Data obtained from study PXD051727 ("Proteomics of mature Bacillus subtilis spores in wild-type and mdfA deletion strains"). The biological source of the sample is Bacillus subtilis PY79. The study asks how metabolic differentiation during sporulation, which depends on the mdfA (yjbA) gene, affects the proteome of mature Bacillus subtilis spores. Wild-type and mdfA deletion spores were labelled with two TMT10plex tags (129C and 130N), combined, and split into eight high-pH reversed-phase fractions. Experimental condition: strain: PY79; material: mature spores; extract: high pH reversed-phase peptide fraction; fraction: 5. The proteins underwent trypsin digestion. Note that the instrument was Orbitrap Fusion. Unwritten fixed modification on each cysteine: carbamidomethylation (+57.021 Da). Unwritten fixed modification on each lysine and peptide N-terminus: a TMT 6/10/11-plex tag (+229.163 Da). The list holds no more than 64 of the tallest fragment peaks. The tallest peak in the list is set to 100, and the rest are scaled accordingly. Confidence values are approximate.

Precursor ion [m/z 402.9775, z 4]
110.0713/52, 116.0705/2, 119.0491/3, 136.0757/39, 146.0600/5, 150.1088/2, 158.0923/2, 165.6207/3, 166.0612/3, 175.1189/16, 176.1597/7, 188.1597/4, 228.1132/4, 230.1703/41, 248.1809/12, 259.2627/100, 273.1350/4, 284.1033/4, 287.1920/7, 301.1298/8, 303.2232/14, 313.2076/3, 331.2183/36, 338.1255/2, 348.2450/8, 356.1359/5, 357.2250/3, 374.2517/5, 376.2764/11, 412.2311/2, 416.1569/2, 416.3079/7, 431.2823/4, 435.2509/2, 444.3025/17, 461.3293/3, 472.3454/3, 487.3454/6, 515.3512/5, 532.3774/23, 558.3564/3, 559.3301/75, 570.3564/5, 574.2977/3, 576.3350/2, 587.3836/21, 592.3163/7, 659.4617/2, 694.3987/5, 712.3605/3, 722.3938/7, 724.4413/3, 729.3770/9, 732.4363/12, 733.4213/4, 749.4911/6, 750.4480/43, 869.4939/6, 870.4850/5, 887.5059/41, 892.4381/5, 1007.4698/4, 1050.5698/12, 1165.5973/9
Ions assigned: 175.1189 -> y1 +R, 532.3774 -> y2 +K, 750.4480 -> y3 +W[+31.9898], 887.5059 -> y4 +H, 1050.5698 -> y5 +Y, 1165.5973 -> y6 +D, 331.2183 -> b1 +T, 444.3025 -> b2 +I, 559.3301 -> b3 +D, 722.3938 -> b4 +Y, 158.0923 -> y1-NH3, 515.3512 -> y2-NH3, 732.4363 -> y3-H2O, 733.4213 -> y3-NH3, 869.4939 -> y4-H2O, 870.4850 -> y4-NH3, 574.2977 -> y6-H2O++, 303.2232 -> a1, 416.3079 -> a2, 694.3987 -> a4, 273.1350 -> int YH-CO, 301.1298 -> int YH, 356.1359 -> int HW[+31.9898], 416.1569 -> int DYH, 576.3350 -> int W[+31.9898]K, 110.0713 -> imm H, 136.0757 -> imm Y, 230.1703 -> intact tag
Best candidate: TIDYHW[+31.9898]KR - 0.90
Mods: dioxidation on W6 | Calculated mass: 1607.8826 Da | Intensity explained: 64% | Bond coverage: 7 of 7 | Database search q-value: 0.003 | From protein: Spore coat protein B (cotB, P07789) | Position in protein: 371-378 | Taxon: Bacillus subtilis | Residues the ladder does not order: none